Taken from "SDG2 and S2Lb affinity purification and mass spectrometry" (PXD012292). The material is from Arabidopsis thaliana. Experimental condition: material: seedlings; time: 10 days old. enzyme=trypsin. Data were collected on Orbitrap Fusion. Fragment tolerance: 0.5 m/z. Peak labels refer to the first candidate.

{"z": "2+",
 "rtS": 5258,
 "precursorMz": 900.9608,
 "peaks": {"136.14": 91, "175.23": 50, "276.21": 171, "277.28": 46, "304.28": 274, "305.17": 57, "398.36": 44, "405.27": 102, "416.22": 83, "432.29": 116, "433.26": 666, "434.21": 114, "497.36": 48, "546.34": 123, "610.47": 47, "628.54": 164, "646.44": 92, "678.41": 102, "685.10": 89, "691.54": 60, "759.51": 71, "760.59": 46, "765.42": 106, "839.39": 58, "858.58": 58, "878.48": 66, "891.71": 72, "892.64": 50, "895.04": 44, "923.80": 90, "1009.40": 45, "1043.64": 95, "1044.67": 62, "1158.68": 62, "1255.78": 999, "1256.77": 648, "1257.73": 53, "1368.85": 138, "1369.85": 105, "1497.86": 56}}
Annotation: 175.23 (y1), 432.29 (y4), 646.44 (y6), 759.51 (y7), 858.58 (y8), 1043.64 (y10), 1158.68 (y11), 1255.78 (y12), 628.54 (y12++), 1368.85 (y13), 685.10 (y13++), 433.26 (b3), 546.34 (b4), 416.22 (b3-NH3), 276.21 (a2), 405.27 (a3), 304.28 (y2 or b2), 136.14 (immonium Y), 434.21 (b3 isotope), 1044.67 (y10 isotope)
Candidate: (+26)-NYELPDGQVITIGAER
Probability correct: 0.85
Mods: an acetaldehyde adduct on the N-terminus
Precursor mass error: +0.9 ppm
Residues the ladder does not order: N1-E3, G7-Q8, T11-I12, G13-E15